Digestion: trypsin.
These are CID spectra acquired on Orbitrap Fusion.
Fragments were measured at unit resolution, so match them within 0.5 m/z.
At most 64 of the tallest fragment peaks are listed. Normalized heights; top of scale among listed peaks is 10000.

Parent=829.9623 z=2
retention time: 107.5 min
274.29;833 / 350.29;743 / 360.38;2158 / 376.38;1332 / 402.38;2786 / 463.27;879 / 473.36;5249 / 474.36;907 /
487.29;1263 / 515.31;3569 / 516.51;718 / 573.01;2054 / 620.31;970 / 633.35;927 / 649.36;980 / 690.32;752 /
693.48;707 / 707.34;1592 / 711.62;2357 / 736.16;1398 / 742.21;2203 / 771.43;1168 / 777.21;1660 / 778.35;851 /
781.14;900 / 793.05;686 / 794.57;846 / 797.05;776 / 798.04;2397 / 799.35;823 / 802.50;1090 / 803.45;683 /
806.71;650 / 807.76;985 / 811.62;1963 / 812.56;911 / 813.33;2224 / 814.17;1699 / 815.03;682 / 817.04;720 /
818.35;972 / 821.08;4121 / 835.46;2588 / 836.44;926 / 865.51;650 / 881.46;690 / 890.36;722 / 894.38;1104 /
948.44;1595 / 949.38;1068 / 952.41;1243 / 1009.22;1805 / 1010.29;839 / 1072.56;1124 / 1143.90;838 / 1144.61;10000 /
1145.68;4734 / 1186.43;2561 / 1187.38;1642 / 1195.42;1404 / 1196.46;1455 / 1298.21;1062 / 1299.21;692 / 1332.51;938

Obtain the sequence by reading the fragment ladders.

Taking the precursor at m/z 829.9623 with its charge of 2+, we get a neutral mass of 1657.910 Da.

y series, C-terminal end first, starting from the mass of water plus a proton (19.018):
y1 376.38: +357.36 = K(+229.16)
y2 473.36: +96.98 = P
y3 620.31: +146.95 = perhaps F, or M(+15.99)
y4 707.34: +87.03 = S
y? 835.46: +128.12 = perhaps Q, or A + G (order unknown)
y? 948.44: +112.98 = L/I
y? 1144.61: +196.17 = perhaps P + V (order unknown)
How far from the last y ion to MH+? 514.31 = a stretch of undetermined residues

b-ion ladder, read starting at the N-terminus, from a single proton (1.007):
b2 274.29: +273.28 = perhaps C(+57.02) + L/I, or S + W (order unknown)
b3 402.38: +128.09 = Q
b4 515.31: +112.93 = L/I
b? 881.46: +366.15 = a stretch of undetermined residues
b? 952.41: +70.95 = A
b? 1186.43: +234.02 = perhaps A + Y, or F + S, or H + P, or M(+15.99) + S (order unknown)
Between the last b ion and the whole peptide (MH+ - H2O): 454.48 = perhaps K(+229.16) + P (order unknown)

Given the precursor mass, the b ion at 881.46 and the y ion at 835.46 break bonds that are 57.00 apart: G

The steps fix (273.28 Da)QL(196.17 Da)LGAS(146.95 Da)PK(tmt), where a mass stands for residues that they leave open. L = Leu or Ile.

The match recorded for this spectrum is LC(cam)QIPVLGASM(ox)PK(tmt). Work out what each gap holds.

273.28 Da is LC(cam), whose residues add up to 273.115.
196.17 Da is PV, whose residues add up to 196.121.
146.95 Da is M(ox), whose residues add up to 147.035.
Calculated mass 1657.910 Da; observed 1657.910 Da.

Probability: 99%
Marked peaks: 274.29 is b2; 376.38 is y1; 402.38 is b3; 473.36 is y2; 474.36 is y2 isotope; 487.29 is a4; 515.31 is b4; 573.01 is y9^2; 620.31 is y3; 690.32 is y4-17; 707.34 is y4; 806.71 is b7-18; 818.35 is y6-17; 821.08 is prec-18^2; 835.46 is y6; 836.44 is y6 isotope; 881.46 is b8; 948.44 is y7; 949.38 is y7 isotope; 952.41 is b9; 1144.61 is y9; 1145.68 is y9 isotope; 1186.43 is b11; 1187.38 is b11 isotope